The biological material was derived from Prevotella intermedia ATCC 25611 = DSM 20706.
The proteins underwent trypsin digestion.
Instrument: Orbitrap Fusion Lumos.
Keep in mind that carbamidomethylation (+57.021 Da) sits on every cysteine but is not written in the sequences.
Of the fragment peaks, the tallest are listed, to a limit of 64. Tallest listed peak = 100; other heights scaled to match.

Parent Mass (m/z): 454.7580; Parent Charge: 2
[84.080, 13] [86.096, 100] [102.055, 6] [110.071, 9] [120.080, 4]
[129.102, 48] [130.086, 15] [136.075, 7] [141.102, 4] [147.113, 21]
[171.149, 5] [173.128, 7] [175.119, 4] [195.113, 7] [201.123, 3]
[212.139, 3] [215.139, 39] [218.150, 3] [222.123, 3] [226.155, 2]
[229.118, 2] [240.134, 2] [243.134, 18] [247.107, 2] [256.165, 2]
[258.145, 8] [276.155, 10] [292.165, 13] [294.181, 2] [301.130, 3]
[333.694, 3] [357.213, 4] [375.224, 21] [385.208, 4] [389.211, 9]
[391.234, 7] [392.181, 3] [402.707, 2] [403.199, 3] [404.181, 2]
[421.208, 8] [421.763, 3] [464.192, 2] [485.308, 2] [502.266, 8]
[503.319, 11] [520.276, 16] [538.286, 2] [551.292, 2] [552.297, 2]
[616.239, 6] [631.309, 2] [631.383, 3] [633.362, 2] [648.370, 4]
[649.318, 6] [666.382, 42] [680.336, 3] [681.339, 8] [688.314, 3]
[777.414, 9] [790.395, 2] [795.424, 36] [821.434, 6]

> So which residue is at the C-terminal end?
K, lysine.

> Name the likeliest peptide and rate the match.
IEYKVEK
Assignment confidence: 0.99

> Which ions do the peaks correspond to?
147.113 [y1] | 276.155 [y2] | 375.224 [y3] | 503.319 [y4] | 666.382 [y5] | 333.694 [y5++] | 795.424 [y6] | 243.134 [b2] | 633.362 [b5] | 129.102 [y1-H2O] | 130.086 [y1-NH3] | 258.145 [y2-H2O] | 357.213 [y3-H2O] | 485.308 [y4-H2O] | 648.370 [y5-H2O] | 777.414 [y6-H2O] | 389.211 [y6-H2O++] | 215.139 [a2] | 201.123 [int VE-CO] | 229.118 [int VE] | 292.165 [int YK] | 391.234 [int YKV] | 403.199 [int EYK-H2O] | 421.208 [int EYK] | 520.276 [int EYKV] | 84.080 [immonium K-NH3] | 86.096 [immonium L/I] | 102.055 [immonium E] | 136.075 [immonium Y]

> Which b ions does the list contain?
b2 and b5.

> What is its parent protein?
Ribosomal protein L11 methyltransferase (prmA, A0A2D3LL25), residues 68 to 74.